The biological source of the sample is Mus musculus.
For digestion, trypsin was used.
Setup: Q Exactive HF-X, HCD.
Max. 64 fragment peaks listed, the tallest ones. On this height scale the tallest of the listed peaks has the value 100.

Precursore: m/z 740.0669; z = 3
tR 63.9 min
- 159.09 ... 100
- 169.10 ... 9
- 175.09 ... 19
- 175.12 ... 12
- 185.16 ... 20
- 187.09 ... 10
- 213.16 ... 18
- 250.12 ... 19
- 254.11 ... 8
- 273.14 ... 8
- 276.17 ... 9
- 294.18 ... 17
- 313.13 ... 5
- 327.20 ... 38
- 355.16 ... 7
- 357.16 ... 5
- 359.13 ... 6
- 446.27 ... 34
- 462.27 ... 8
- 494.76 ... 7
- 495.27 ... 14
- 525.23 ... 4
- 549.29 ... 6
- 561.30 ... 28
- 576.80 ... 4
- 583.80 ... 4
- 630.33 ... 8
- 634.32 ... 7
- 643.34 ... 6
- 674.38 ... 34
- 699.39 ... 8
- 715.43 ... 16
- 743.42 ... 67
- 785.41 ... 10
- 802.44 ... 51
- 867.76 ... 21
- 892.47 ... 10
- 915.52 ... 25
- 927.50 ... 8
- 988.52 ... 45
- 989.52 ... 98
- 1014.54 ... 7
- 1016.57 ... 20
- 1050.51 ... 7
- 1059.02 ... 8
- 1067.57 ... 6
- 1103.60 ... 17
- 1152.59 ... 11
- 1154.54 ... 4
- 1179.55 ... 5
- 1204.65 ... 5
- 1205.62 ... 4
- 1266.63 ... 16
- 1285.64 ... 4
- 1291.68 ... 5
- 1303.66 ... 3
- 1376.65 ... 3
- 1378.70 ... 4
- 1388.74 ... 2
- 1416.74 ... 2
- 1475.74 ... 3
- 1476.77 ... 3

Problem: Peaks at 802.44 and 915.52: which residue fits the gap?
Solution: The residue matching the gap of 113.08 is leucine or isoleucine (L/I), residue mass 113.08.

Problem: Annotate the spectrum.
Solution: {"y1": 175.12, "b2-H2O": 187.09, "y2": 276.17, "y4": 446.27, "b11-H2O 2+": 549.29, "y5": 561.30, "b6": 630.33, "b13-H2O 2+": 643.34, "y6": 674.38, "a7": 715.43, "b7": 743.42, "y7-NH3": 785.41, "y7": 802.44, "y8": 915.52, "b9": 927.50, "b10": 1014.54, "y9": 1016.57, "y10": 1103.60, "y11": 1204.65, "b13-H2O": 1285.64, "y12": 1291.68, "b13": 1303.66, "y13": 1378.70, "b14": 1416.74}

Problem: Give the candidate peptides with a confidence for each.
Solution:
1. FGRAPTLPSSTSTLQLDGLTR, 0.99

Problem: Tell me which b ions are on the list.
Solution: b6, b7, b9, b10, b13 and b14.